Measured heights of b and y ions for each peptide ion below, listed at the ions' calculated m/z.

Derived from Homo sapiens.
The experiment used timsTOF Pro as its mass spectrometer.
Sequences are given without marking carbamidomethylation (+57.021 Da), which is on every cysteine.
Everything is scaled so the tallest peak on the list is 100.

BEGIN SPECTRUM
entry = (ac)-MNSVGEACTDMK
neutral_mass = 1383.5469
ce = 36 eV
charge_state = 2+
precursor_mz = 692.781
288.101/100 = b2;393.180/78 = y3;494.228/65 = y4;531.223/99 = b5;654.259/98 = y5;725.296/78 = y6;854.338/24 = y7;911.360/69 = y8;1010.428/42 = y9;1097.460/21 = y10
END SPECTRUM

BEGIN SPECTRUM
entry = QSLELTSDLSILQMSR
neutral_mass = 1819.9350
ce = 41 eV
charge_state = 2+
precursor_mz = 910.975
329.182/100 = b3;458.225/74 = b4;521.250/66 = y4;571.309/51 = b5;634.334/43 = y5;672.356/82 = b6;747.418/62 = y6;759.388/69 = b7;834.450/54 = y7;947.534/74 = y8;
1062.561/7 = y9;1149.593/41 = y10;1250.641/16 = y11;1363.725/52 = y12;1492.768/34 = y13
END SPECTRUM

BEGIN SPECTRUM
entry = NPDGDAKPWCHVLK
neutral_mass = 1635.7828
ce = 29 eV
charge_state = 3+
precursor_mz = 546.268
260.197/13 = y2;359.265/29 = y3;384.151/31 = b4;470.247/24 = y7²⁺;496.324/27 = y4;499.178/34 = b5;569.813/40 = y9²⁺;627.327/41 = y10²⁺;655.837/30 = y11²⁺;656.355/44 = y5;
713.351/100 = y12²⁺;745.846/34 = b13²⁺;761.877/8 = y13²⁺;842.434/33 = y6;939.487/36 = y7;981.442/23 = b9
END SPECTRUM

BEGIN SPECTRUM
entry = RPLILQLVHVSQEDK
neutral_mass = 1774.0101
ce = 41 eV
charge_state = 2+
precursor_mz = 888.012
519.241/19 = y4;606.273/94 = y5;842.400/51 = y7;933.624/41 = b8;941.469/100 = y8;1169.752/48 = b10
END SPECTRUM

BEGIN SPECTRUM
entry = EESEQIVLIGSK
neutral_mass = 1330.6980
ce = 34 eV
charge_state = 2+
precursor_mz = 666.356
291.166/46 = y3;404.250/30 = y4;475.167/42 = b4;517.334/43 = y5;603.226/19 = b5;616.403/100 = y6;716.310/26 = b6;729.487/44 = y7;815.378/33 = b7;857.545/64 = y8;
928.462/48 = b8;986.588/35 = y9;1073.620/22 = y10
END SPECTRUM

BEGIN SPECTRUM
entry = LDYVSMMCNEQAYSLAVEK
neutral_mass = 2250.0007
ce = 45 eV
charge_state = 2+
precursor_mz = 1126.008
375.224/100 = y3;392.182/89 = b3;446.261/95 = y4;491.250/95 = b4;559.345/52 = y5;578.282/39 = b5;646.377/67 = y6;709.323/94 = b6;809.440/43 = y7;840.363/35 = b7;
880.477/75 = y8;1000.394/48 = b8;1008.536/71 = y9;1137.579/57 = y10;1251.622/40 = y11;1411.652/73 = y12;1542.693/76 = y13
END SPECTRUM

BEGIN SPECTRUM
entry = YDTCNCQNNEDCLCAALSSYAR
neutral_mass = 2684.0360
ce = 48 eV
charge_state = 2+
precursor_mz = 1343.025
246.156/12 = y2;496.251/26 = y4;540.176/29 = b4;583.283/50 = y5;654.219/18 = b5;696.367/37 = y6;767.405/100 = y7;814.249/25 = b6;838.442/32 = y8;942.308/26 = b7;
998.472/30 = y9;1056.351/21 = b8;1111.556/23 = y10;1271.587/17 = y11;1299.437/15 = b10;1414.463/23 = b11;1515.657/9 = y13
END SPECTRUM

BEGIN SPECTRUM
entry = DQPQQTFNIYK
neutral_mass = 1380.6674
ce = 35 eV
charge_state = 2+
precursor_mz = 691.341
310.176/67 = y2;785.419/100 = y6;913.478/32 = y7;1041.536/67 = y8;1138.589/28 = y9
END SPECTRUM

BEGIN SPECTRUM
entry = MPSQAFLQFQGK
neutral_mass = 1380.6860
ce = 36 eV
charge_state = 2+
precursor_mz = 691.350
204.134/100 = y2;332.193/39 = y3;479.261/85 = y4;515.228/90 = b5;867.472/59 = y7;903.439/39 = b8;938.509/61 = y8;1153.600/47 = y10
END SPECTRUM

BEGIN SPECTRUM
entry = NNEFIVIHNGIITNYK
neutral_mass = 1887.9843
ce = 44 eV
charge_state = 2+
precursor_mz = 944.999
358.136/40 = b3;505.204/46 = b4;525.267/81 = y4;618.288/82 = b5;638.351/51 = y5;717.357/71 = b6;808.456/71 = y7;830.441/62 = b7;922.499/77 = y8;967.500/60 = b8;
1059.558/86 = y9;1081.542/50 = b9;1172.642/57 = y10;1271.711/100 = y11;1364.732/46 = b12;1384.795/62 = y12;1579.823/56 = b14
END SPECTRUM

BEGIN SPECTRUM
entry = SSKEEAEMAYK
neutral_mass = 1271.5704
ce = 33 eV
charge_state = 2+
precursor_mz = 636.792
310.176/100 = y2;432.209/66 = b4;512.254/70 = y4;561.251/48 = b5;632.289/59 = b6;641.296/46 = y5;712.333/58 = y6;761.331/93 = b7;841.376/48 = y7;892.372/73 = b8;
963.409/80 = b9;970.419/41 = y8
END SPECTRUM

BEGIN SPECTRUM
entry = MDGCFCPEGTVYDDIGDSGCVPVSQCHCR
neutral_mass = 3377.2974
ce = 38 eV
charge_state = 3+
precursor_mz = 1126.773
335.150/30 = y2;464.127/18 = b4;522.229/92 = y8²⁺;571.763/73 = y9²⁺;611.195/92 = b5;632.239/51 = y4;771.226/28 = b6;781.319/100 = y13²⁺;809.830/35 = y14²⁺;847.330/72 = y6;
866.372/14 = y15²⁺;981.399/17 = y17²⁺;1043.451/43 = y8;1112.464/46 = y19²⁺;1191.499/57 = y21²⁺;1304.547/35 = y23²⁺;1384.562/79 = y24²⁺;1417.522/33 = b12;1458.096/57 = y25²⁺;1566.622/35 = y27²⁺;
1624.136/50 = y28²⁺
END SPECTRUM

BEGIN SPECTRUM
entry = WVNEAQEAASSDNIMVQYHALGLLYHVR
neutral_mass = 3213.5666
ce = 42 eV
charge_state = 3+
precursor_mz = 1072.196
574.310/60 = y4;589.843/79 = y10²⁺;600.278/47 = b5;728.336/64 = b6;735.404/73 = y12²⁺;857.379/71 = b7;857.499/75 = y7;999.453/53 = b9;1021.536/56 = y17²⁺;1065.052/98 = y18²⁺;
1087.484/100 = b19²⁺;1108.568/68 = y19²⁺;1144.086/73 = y20²⁺;1173.517/51 = b11;1179.605/80 = y21²⁺;1244.126/64 = y22²⁺;1308.155/85 = y23²⁺;1343.674/77 = y24²⁺;1465.217/76 = y26²⁺;1520.735/85 = b27²⁺
END SPECTRUM

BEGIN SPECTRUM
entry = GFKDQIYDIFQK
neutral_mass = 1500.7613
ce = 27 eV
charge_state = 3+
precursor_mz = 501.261
275.171/41 = y2;407.211/31 = y6²⁺;422.240/54 = y3;448.219/39 = b4;535.324/45 = y4;576.278/78 = b5;650.351/27 = y5;689.362/100 = b6;813.414/55 = y6;967.452/26 = b8
END SPECTRUM